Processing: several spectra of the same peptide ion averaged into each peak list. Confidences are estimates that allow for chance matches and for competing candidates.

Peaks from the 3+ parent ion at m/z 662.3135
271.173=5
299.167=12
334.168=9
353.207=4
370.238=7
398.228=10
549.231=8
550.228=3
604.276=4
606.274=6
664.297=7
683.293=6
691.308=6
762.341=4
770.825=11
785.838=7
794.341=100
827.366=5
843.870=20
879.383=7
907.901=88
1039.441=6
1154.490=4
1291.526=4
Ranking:
- AVGAVPQAHDGGYASGGWER (99%)
Mods: none; Intensity explained: 85%; Backbone bonds with an ion: 9 of 19; Residues whose order the peaks leave open: A1-V2, P6-A8, H9-D10, G11-Y13, G16-R20
Fragment matches: 794.341 is y15^2; 907.901 is y18^2; 843.870 is y16^2; 299.167 is b4; 398.228 is b5; 549.231 is internal PQAHD; 370.238 is a5; 879.383 is y17^2; 785.838 is y15-17^2; 1039.441 is y10; 691.308 is y6; 271.173 is a4; 762.341 is y7; 1291.526 is y12; 604.276 is y5; 550.228 is internal PQAHD isotope

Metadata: The sample was sourced from Zea mays. Fragmented by CID.